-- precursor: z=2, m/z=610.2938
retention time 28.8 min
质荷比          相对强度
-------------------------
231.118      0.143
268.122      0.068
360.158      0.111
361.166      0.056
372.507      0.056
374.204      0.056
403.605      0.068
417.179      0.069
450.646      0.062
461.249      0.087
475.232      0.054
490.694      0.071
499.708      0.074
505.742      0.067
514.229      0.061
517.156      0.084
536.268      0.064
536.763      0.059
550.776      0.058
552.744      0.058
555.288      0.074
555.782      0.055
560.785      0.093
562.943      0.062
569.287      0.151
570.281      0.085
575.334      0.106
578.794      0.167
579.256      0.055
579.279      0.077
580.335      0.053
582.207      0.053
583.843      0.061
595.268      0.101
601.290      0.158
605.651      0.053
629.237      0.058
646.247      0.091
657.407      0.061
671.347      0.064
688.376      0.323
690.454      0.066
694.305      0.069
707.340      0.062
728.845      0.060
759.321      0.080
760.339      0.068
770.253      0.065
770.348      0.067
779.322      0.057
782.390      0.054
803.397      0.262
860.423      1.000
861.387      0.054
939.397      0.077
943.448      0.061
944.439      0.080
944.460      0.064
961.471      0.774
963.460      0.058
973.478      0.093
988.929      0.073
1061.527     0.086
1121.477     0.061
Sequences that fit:
1) [+27.9949]-MVTGDNINTAR, probable, 85%
Bond coverage: 6 of 10 | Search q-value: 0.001 | Residues the ladder does not order: M1-V2, N8-R11
Fragment assignments: 860.423 -> y8, 961.471 -> y9, 688.376 -> y6, 803.397 -> y7, 601.290 -> prec-H2O(2+), 231.118 -> a2, 360.158 -> b3, 646.247 -> b6, 461.249 -> y4, 759.321 -> b7, 944.439 -> y9-NH3, 417.179 -> b4, 671.347 -> y6-NH3, 944.460 -> y9-H2O M+1, 943.448 -> y9-H2O

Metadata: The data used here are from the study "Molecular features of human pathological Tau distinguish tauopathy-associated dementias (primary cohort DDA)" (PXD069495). This sample is of Homo sapiens origin. Sample details: material: cerebral cortex; clinical group: chronic traumatic encephalopathy; extract: sarkosyl-insoluble fraction. Peptides were produced with trypsin as the protease. What were the spectra measured on? timsTOF Pro.